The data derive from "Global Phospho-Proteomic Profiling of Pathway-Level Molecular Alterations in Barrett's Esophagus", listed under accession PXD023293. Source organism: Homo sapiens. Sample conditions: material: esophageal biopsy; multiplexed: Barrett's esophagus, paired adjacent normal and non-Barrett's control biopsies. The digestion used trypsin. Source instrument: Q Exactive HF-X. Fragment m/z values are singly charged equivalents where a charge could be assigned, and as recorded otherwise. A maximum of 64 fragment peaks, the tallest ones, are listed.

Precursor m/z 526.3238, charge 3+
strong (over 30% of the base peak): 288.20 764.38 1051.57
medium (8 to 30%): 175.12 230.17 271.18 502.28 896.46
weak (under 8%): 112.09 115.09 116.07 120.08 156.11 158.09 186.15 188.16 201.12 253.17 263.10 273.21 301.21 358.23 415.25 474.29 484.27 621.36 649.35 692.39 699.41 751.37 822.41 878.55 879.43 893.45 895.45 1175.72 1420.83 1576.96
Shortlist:
  [+229.1629]-QYK[+229.1629]PLSLNR - highly likely, 90%
Modified residues: a TMT 6/10/11-plex tag on the N-terminus and a TMT 6/10/11-plex tag on K3
Elemental formula: C66[13C]8H123N17[15N]2O18
Mass error: -0.4 ppm
Matched intensity: 17%
Cleavages seen: 4 of 8
Observed mass: 1575.950 Da
Order taken from the database: Y2-K3, P4-S6, L7-N8
What each peak is:
175.12: y1
699.41: y6
358.23: b1
878.55: b3
1175.72: b6
158.09: y1-NH3
1576.96: prec
112.09: immonium R-NH3
230.17: whole tag